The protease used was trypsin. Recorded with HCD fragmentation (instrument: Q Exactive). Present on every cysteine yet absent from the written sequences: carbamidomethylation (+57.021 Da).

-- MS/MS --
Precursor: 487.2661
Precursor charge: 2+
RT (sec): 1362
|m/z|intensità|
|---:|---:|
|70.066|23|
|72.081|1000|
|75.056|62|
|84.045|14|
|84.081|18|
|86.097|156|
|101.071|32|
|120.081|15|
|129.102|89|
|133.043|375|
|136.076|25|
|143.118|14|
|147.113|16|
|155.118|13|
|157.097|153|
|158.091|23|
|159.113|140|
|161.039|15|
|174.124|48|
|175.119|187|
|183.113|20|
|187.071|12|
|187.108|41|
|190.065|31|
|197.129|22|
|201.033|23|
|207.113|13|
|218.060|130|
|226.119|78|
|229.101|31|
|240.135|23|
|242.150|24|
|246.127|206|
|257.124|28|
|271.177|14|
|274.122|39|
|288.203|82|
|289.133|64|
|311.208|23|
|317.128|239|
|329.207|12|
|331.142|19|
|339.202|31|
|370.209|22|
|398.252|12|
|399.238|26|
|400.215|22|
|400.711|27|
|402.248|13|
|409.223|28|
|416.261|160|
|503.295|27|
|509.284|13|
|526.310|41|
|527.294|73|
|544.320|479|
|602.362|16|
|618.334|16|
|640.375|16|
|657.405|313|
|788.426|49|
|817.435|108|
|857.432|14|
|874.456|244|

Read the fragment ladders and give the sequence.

The precursor ion at m/z 487.2661 carries charge 2+, so its neutral mass is 972.518 Da.

Starting from water plus a proton (19.018), the y series reads from the C-terminus:
y1 175.119: +156.101 = R
y2 288.203: +113.084 = L/I
y3 416.261: +128.058 = Q
y4 544.320: +128.059 = Q
y5 657.405: +113.085 = L/I
y6 817.435: +160.030 = C(+57.02)
y7 874.456: +57.021 = G
Last y ion to MH+: 99.07 = V

b ions read from the N-terminal end; the starting point is a proton (1.007):
b(n) 157.097: +156.090 = a gap that fits R, or G + V (order open)
b(n) 317.128: +160.031 = C(+57.02)

For the matched peptide, VGCIQQLR, the calculated mass is 972.517 Da. These steps cannot tell L from I.

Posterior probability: 99%
Interpreted peaks: imm V at 72.081, imm Q-NH3 at 84.045, imm L/I at 86.097, imm Q at 101.071, a2 at 129.102, imm C(cam) at 133.043, b2 at 157.097, y1-NH3 at 158.091, y1 at 175.119, int GC-CO at 190.065, int GC at 218.060, int IQ at 242.150, int CI-CO at 246.127, int QQ at 257.124, y2-NH3 at 271.177, int CI at 274.122, y2 at 288.203, a3 at 289.133, b3 at 317.128, y5++ at 329.207, int GCI at 331.142, int IQQ at 370.209, y3-H2O at 398.252, y3-NH3 at 399.238, y6-NH3++ at 400.711, y6++ at 409.223, y3 at 416.261, y4-H2O at 526.310, y4-NH3 at 527.294, y4 at 544.320, y5-NH3 at 640.375, y5 at 657.405, y6 at 817.435, y7-NH3 at 857.432, y7 at 874.456